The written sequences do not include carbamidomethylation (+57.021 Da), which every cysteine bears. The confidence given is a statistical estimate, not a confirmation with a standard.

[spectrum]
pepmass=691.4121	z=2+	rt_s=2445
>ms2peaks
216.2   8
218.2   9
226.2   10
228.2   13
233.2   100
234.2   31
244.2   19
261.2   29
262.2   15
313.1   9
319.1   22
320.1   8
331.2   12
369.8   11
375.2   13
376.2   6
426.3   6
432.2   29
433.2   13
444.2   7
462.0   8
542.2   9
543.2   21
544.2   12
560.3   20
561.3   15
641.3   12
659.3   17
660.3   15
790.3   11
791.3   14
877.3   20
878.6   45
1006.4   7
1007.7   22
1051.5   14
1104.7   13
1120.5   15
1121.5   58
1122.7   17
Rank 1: RVSANLPLAELAK (prob. 0.90)
Molecular formula: C61H108N18O18 | Monoisotopic mass: 1380.8089 Da | Cleavages seen: 6 of 12 | Organism: Bacillus subtilis | Neutral mass: 1380.810 Da | Order not fixed by the main ion series: R1-L6, A12-K13
Annotation: b10 1051.5, a2 228.2, y3 331.2, b6 641.3, b7(2+) 369.8, y3-H2O 313.1, y2 218.2, b9(2+) 462.0, b8(2+) 426.3

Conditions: Sample species: Bacillus subtilis subsp. subtilis NCIB 3610 = ATCC 6051 = DSM 10. Sample conditions: strain: NCIB 3610; material: pellicle biofilm cells; time: 32 h. The protease here was trypsin. Ion dissociation was performed by HCD. Fragment m/z values are accurate only to about 0.5.